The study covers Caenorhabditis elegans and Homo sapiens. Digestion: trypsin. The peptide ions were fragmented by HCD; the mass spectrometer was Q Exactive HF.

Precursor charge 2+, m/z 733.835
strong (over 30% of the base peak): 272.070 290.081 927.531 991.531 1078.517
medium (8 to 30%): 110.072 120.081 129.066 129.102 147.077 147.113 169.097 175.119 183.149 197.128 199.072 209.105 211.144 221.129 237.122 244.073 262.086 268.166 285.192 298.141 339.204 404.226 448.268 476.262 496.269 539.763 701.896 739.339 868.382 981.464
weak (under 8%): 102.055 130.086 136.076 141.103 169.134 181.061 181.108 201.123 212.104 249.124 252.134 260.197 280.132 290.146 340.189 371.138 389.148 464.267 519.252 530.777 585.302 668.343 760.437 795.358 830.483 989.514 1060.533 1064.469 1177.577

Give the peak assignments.
175.119 is y1 +R, 404.226 is y3 +QT, 519.252 is y4 +D, 739.339 is y6 +GY, 868.382 is y7 +E, 981.464 is y8 +L, 1078.517 is y9 +P, 539.763 is y9^2+, 1177.577 is y10 +V, 290.081 is b2 +EC[+57.0215], 389.148 is b3 +V, 272.070 is b2-H2O, 371.138 is b3-H2O, 102.055 is a1, 262.086 is a2, 340.189 is internal PLE, 136.076 is Y immonium

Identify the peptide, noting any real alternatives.
EC[+57.0215]VPLEGYDQTR - very high, 99%
Probably mixed in: APVAHPPYINM[+15.9949]IK [z=2] - 147.113 is y1, 169.097 is b2, 260.197 is y2, 268.166 is b3, 339.204 is b4, 476.262 is b5, 991.531 is y8